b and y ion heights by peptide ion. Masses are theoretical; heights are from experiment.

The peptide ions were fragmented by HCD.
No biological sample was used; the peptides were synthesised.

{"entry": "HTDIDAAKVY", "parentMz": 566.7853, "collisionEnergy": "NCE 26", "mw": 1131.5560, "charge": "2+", "mz": [182.08, 239.11, 281.15, 354.14, 409.24, 426.71, 476.25, 551.32, 582.25, 653.29, 666.35, 724.33, 852.42, 894.46, 995.50], "y": [29, 11, 25, 4, 7, 9, 100, 2, 12, 13, 3, 72, 37, 9, 10], "assignment": ["y1", "b2", "y2", "b3", "y3", "b8^2", "b9^2", "y5", "b5", "b6", "y6", "b7", "b8", "y8", "y9"]}

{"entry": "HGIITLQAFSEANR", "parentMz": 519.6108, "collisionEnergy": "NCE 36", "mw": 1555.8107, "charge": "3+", "mz": [175.12, 195.09, 308.17, 360.20, 362.17, 421.26, 489.24, 522.30, 576.27, 635.39, 723.34, 763.45, 794.38, 834.48, 922.44], "y": [65, 28, 44, 43, 20, 30, 33, 82, 100, 50, 76, 23, 59, 24, 15], "assignment": ["y1", "b2", "b3", "y3", "y6^2", "b4", "y4", "b5", "y5", "b6", "y6", "b7", "y7", "b8", "y8"]}

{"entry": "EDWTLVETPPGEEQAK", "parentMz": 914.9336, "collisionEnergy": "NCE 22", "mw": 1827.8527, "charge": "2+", "mz": [147.11, 218.15, 431.16, 475.25, 532.20, 645.29, 744.36, 758.37, 792.90, 855.42, 873.40, 956.47, 974.45, 1085.51, 1184.58, 1297.66, 1398.71], "y": [1, 1, 3, 2, 7, 18, 24, 4, 3, 100, 15, 43, 32, 42, 28, 6, 2], "assignment": ["y1", "y2", "b3", "y4", "b4", "b5", "b6", "y7", "y14^2", "y8", "b7", "y9", "b8", "y10", "y11", "y12", "y13"]}

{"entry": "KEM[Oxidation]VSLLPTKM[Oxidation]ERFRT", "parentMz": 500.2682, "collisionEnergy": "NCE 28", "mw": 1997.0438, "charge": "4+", "mz": [296.14, 394.54, 432.24, 492.26, 504.25, 542.78, 591.31, 647.85, 704.36, 747.91, 817.45], "y": [3, 25, 4, 2, 2, 6, 100, 5, 29, 1, 4], "assignment": ["b5^2", "y9^3", "y10^3", "y7^2", "b4", "y8^2", "y9^2", "y10^2", "b6", "y12^2", "b7"]}

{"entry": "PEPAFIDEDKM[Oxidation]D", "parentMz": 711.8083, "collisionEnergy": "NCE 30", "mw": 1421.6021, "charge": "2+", "mz": [134.04, 227.10, 281.08, 324.16, 395.19, 409.18, 524.20, 542.26, 598.76, 653.24, 655.34, 663.28, 768.27, 770.37, 881.36, 899.41, 1028.42, 1099.46, 1142.54, 1196.51], "y": [6, 83, 29, 6, 11, 18, 6, 10, 100, 18, 8, 4, 58, 5, 52, 2, 40, 16, 4, 78], "assignment": ["y1", "b2", "y2", "b3", "b4", "y3", "y4", "b5", "y10^2", "y5", "b6", "y11^2", "y6", "b7", "y7", "b8", "y8", "y9", "b10", "y10"]}

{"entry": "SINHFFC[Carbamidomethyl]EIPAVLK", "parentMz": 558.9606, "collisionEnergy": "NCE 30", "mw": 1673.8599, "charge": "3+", "mz": [147.11, 201.12, 260.20, 264.18, 320.72, 359.27, 373.68, 430.30, 452.23, 453.70, 465.26, 518.22, 527.36, 599.29, 640.44, 737.88, 746.36, 769.48, 906.39, 929.51, 1035.44, 1076.58, 1148.52, 1223.65], "y": [6, 5, 12, 19, 1, 7, 2, 7, 5, 4, 2, 6, 100, 13, 12, 8, 18, 11, 11, 6, 40, 3, 3, 3], "assignment": ["y1", "b2", "y2", "y5^2", "y6^2", "y3", "b6^2", "y4", "b4", "b7^2", "y8^2", "b8^2", "y5", "b5", "y6", "y12^2", "b6", "y7", "b7", "y8", "b8", "y9", "b9", "y10"]}

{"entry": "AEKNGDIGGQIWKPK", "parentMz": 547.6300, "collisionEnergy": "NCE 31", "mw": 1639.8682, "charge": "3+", "mz": [147.11, 201.09, 244.17, 279.67, 308.14, 329.18, 336.22, 364.68, 372.26, 393.19, 400.24, 421.70, 428.76, 443.22, 457.27, 485.73, 500.25, 513.81, 542.28, 558.34, 571.32, 599.83, 615.27, 656.85, 671.42, 728.36, 747.89, 785.38, 799.48, 842.40, 856.50, 913.53, 970.46, 1026.61, 1083.54, 1198.66, 1269.62, 1312.70], "y": [20, 20, 100, 4, 10, 4, 14, 1, 30, 4, 3, 4, 12, 8, 20, 11, 3, 18, 19, 83, 3, 8, 61, 19, 48, 15, 2, 9, 5, 8, 12, 28, 19, 3, 5, 3, 2, 1], "assignment": ["y1", "b2", "y2", "y4^2", "b6^2", "b3", "y5^2", "b7^2", "y3", "b8^2", "y6^2", "b9^2", "y7^2", "b4", "y8^2", "b10^2", "b5", "y9^2", "b11^2", "y4", "y10^2", "y11^2", "b6", "y12^2", "y5", "b7", "b14^2", "b8", "y6", "b9", "y7", "y8", "b10", "y9", "b11", "y11", "b12", "y12"]}

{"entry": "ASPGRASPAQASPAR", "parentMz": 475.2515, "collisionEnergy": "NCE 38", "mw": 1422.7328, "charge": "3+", "mz": [159.08, 172.11, 175.12, 235.13, 246.16, 256.13, 343.21, 430.24, 462.24, 469.25, 501.28, 540.29, 584.81, 625.32, 627.32, 629.34, 633.34, 676.86, 700.37, 795.41, 797.43, 923.47, 955.50], "y": [28, 11, 39, 11, 9, 4, 32, 39, 3, 20, 63, 4, 15, 8, 8, 25, 100, 9, 13, 15, 10, 6, 4], "assignment": ["b2", "y3^2", "y1", "b5^2", "y2", "b3", "y3", "y4", "b10^2", "b5", "y5", "b6", "y12^2", "b14^2", "b7", "y6", "y13^2", "y14^2", "y7", "b9", "y8", "b10", "y10"]}

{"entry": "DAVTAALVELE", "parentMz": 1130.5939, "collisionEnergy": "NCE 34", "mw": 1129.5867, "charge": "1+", "mz": [148.06, 187.07, 261.14, 286.14, 387.19, 390.19, 458.22, 489.26, 529.26, 642.35, 741.41, 870.46], "y": [3, 5, 6, 13, 12, 2, 26, 1, 100, 44, 11, 3], "assignment": ["y1", "b2", "y2", "b3", "b4", "y3", "b5", "y4", "b6", "b7", "b8", "b9"]}